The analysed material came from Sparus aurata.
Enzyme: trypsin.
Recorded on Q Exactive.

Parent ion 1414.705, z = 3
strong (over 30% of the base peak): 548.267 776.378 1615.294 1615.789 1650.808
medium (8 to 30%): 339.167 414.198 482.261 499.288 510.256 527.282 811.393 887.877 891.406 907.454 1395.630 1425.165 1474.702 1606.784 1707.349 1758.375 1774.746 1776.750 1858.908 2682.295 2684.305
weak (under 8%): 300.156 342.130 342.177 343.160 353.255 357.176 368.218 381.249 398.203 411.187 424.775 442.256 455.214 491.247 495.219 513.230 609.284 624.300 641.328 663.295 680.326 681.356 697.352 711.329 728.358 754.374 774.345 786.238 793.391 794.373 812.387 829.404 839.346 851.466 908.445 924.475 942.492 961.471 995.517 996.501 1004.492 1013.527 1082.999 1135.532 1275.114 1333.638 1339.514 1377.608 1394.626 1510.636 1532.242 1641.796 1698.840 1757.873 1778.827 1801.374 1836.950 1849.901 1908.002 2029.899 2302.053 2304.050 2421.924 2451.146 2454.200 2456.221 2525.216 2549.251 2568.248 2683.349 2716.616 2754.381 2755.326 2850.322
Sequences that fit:
1) AVENINSTIAPALVGQDVSVVEQERIDQMMLDLDGTENK - 99%
Species: Sparus aurata; Measured neutral mass: 4241.093 Da
Fragment matches:
y29++ M+1: 1615.79
y5+: 548.27
y29++: 1615.29
y7+: 776.38
y30++: 1650.81
b4+: 414.20
b5+: 527.28
a5+: 499.29
y32++ M+1: 1758.38
y25++: 1425.17
y8+: 891.41
b5-NH3+: 510.26
y29-NH3++: 1606.78
y31++: 1707.35
b8-H2O+: 811.39
y26++: 1474.70
y12+ M+1: 1395.63
int(ENI-H2O): 339.17
b6+: 641.33
y12+: 1394.63
y6+: 663.30
y33++: 1801.37
b7+: 728.36
b3+: 300.16
b9-H2O+: 924.48
b10-NH3+: 996.50
b6-NH3+: 624.30
b9+: 942.49
y34-NH3++: 1849.90
y9+: 1004.49
int(PALV): 381.25
b7-NH3+: 711.33
y10+: 1135.53
y22++: 1275.11
b8-NH3+: 812.39
y12-NH3+: 1377.61
int(ENI): 357.18
y30-H2O++: 1641.80
y18++: 1083.00
y15+: 1778.83
b10+: 1013.53
int(VEN): 343.16
y32++: 1757.87
int(NIN): 342.18
b8+: 829.40
b10-H2O+: 995.52
y31-NH3++: 1698.84
y4+: 491.25